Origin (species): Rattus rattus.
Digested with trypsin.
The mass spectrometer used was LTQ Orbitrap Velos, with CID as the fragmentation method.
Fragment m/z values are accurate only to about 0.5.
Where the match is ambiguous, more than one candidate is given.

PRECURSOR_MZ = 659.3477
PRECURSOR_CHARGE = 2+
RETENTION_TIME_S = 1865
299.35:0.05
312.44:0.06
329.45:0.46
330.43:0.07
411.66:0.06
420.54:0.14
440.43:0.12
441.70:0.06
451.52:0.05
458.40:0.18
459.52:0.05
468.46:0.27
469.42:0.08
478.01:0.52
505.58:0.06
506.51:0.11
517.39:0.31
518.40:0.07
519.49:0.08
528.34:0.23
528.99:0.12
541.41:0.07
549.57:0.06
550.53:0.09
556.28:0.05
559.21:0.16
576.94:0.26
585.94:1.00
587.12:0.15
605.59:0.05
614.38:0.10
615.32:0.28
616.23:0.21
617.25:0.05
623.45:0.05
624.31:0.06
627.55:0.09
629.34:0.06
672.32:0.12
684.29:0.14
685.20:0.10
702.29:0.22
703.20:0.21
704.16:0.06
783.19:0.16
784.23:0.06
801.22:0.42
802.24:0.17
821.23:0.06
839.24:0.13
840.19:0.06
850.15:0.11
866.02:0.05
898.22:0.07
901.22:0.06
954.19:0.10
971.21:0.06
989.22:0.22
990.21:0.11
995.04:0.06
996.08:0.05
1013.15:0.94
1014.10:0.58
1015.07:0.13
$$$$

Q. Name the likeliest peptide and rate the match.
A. (+304.21)-PDELTEPGR
Confidence: 95%

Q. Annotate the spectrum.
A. y3+ +PGR at 329.45 | y5+ +TE at 559.21 | y6+ +L at 672.32 | y7+ +E at 801.22 | b2+ +(+304.21)-PD at 517.39 | b2+ isotope at 518.40 | y7+ isotope at 802.24

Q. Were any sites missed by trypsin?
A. Count: 0.

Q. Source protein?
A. H6 homeo box 1 (Predicted), isoform CRA_b (Hmx1, A6IJZ9, Rattus norvegicus), residues 2 to 10.

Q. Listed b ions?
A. b2.